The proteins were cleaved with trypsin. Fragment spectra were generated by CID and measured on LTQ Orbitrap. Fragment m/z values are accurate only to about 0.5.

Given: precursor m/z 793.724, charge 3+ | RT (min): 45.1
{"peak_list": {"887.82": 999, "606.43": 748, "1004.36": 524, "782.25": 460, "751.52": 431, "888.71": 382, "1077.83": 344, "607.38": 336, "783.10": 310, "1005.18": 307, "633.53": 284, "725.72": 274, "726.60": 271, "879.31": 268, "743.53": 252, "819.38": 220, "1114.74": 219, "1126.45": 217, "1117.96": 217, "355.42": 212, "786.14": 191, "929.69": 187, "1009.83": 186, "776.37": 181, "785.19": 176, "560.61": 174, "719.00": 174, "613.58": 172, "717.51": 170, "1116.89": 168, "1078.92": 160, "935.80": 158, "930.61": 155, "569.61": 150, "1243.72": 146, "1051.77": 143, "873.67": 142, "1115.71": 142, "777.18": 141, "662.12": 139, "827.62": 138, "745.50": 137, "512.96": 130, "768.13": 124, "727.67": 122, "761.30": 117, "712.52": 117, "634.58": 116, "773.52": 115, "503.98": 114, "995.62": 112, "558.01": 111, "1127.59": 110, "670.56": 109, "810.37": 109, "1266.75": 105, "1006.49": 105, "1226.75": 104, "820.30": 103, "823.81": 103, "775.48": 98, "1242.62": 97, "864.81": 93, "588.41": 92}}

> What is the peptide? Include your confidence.
KPFHTDNPSIQGQWHPFTNK
Conf.: 99%

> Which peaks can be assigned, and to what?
{"b(3)-H2O": 355.42, "b(9)^2": 512.96, "y(9)^2": 558.01, "b(10)-H2O^2": 560.61, "b(10)^2": 569.61, "y(5)": 606.43, "y(5) M+1": 607.38, "b(11)^2": 633.53, "b(12)^2": 662.12, "y(18)^3": 719.00, "y(6)": 743.53, "y(19)^3": 751.52, "y(14)^2": 827.62, "b(15)^2": 887.82, "y(7)": 929.69, "y(16)^2": 935.80, "y(17)^2": 1004.36, "b(17)^2": 1009.83, "y(18)^2": 1077.83, "y(9)": 1114.74, "y(9) M+1": 1115.71, "y(19)^2": 1126.45, "y(10)": 1242.62}

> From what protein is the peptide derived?
Large ribosomal subunit protein mL43 (Mrpl43, Q5RL20), residues 117 to 136.

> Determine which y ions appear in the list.
y5, y6, y7, y9, y10, y14, y16, y17, y18 and y19.